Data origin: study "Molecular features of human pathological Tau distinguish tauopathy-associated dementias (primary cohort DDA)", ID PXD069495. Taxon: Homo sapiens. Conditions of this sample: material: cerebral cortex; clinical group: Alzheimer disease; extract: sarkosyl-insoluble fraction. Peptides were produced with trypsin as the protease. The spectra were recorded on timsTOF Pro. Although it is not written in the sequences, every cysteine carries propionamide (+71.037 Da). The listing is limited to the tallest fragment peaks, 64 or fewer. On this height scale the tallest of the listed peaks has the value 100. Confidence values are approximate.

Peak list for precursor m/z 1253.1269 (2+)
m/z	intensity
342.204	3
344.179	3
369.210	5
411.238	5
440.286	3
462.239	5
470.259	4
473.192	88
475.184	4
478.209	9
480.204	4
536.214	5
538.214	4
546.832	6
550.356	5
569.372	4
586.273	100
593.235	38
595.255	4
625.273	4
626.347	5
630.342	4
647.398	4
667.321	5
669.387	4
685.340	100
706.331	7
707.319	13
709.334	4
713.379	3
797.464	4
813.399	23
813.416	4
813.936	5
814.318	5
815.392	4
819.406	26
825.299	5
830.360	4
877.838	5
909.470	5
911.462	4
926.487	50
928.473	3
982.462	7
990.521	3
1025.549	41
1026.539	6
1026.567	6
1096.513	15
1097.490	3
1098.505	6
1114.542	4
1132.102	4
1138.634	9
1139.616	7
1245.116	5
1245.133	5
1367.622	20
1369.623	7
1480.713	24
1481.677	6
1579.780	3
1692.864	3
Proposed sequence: (+27.99)-SEVELVQLVIDGVNYLIDCER
Assignment confidence: 90%
Modifications: formylation on the N-terminus
Calculated monoisotopic mass: 2504.2469 Da
Matched intensity: 73%
Bond coverage: 12 of 20
Source protein: Creatine kinase U-type, mitochondrial (CKMT1A, P12532)
Interpreted peaks:
478.209 → y(3)
593.235 → y(4)
819.406 → y(6)
982.462 → y(7)
1096.513 → y(8)
1367.622 → y(11)
1480.713 → y(12)
1579.780 → y(13)
1692.864 → y(14)
473.192 → b(4)
586.273 → b(5)
685.340 → b(6)
813.399 → b(7)
926.487 → b(8)
1025.549 → b(9)
1138.634 → b(10)
667.321 → b(6)-H2O
342.204 → VEL internal
440.286 → VQLV internal
470.259 → ELVQ internal